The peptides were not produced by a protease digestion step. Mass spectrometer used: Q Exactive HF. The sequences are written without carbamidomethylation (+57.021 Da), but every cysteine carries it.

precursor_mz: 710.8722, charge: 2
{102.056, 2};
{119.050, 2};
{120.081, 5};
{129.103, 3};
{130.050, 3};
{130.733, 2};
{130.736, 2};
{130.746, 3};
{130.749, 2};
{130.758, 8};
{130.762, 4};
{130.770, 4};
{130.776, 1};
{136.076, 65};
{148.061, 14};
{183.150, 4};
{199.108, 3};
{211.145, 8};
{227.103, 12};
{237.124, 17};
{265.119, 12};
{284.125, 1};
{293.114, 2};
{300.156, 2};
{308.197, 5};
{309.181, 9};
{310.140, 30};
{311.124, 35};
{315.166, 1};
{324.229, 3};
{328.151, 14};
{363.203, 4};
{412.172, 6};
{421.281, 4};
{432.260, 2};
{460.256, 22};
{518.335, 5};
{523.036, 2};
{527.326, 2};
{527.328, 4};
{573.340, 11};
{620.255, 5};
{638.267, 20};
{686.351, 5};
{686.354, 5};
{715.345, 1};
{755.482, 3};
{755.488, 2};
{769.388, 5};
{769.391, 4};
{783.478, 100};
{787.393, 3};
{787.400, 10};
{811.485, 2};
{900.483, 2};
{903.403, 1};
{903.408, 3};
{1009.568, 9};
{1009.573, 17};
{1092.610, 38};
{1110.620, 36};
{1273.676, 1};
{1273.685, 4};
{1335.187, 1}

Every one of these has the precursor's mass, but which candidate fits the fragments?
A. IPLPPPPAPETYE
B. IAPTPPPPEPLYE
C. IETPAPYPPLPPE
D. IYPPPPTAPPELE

Candidate A. Matches (b and y ions) = 13 for A, 5 for B, 2 for C and 2 for D.

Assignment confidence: almost certain
Peak annotations: [(783.48, "b8"), (136.08, "Y immonium"), (1092.61, "b11-18"), (1110.62, "b11"), (311.12, "y2"), (310.14, "PET-18 internal"), (460.26, "PPPPA internal"), (638.27, "y5"), (237.12, "TY-28 internal"), (1009.57, "b10"), (148.06, "y1"), (328.15, "PET internal"), (265.12, "TY internal"), (227.10, "PE internal"), (211.15, "b2"), (412.17, "y3"), (308.20, "PLP internal"), (620.26, "y5-18"), (518.34, "b5"), (421.28, "b4"), (1273.69, "b12"), (183.15, "a2"), (363.20, "PPPA internal"), (755.48, "a8"), (903.41, "y8"), (199.11, "PE-28 internal"), (324.23, "b3"), (130.05, "y1-18"), (102.06, "E immonium"), (293.11, "y2-18")]